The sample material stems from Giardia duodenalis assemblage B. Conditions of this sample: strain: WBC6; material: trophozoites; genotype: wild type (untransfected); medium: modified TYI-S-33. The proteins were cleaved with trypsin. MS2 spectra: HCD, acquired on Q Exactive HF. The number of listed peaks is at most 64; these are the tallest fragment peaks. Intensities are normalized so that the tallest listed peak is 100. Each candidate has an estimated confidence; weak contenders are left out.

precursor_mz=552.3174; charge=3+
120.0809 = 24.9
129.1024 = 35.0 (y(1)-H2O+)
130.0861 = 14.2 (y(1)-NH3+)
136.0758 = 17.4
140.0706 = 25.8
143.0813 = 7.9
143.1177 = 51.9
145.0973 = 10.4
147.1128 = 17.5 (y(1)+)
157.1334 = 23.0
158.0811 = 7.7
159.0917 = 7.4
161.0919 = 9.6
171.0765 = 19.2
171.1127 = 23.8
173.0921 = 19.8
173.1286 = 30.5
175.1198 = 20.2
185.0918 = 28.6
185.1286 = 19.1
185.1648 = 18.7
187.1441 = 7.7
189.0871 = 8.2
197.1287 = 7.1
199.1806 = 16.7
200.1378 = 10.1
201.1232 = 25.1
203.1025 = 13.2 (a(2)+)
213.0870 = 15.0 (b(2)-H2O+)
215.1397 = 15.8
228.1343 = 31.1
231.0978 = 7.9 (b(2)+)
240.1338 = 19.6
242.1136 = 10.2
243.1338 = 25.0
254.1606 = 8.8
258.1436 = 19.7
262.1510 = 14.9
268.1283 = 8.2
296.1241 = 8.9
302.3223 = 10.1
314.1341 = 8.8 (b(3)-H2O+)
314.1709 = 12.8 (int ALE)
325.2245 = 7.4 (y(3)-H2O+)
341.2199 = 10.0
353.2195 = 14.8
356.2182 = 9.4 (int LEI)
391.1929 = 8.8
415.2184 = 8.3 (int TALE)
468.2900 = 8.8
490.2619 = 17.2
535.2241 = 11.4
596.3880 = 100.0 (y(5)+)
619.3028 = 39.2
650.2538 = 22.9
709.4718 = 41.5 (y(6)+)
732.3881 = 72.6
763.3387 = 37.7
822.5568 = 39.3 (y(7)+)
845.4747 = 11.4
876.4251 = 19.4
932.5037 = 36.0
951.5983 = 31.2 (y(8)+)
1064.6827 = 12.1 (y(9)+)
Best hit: ETTSTALEIIPRPVK
ID confidence: 0.99
Next best: none close
Mods: none | Formula: C73H127N19O24 | Precursor mass error: +0.1 ppm | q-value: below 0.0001 | Measured neutral mass: 1653.930 Da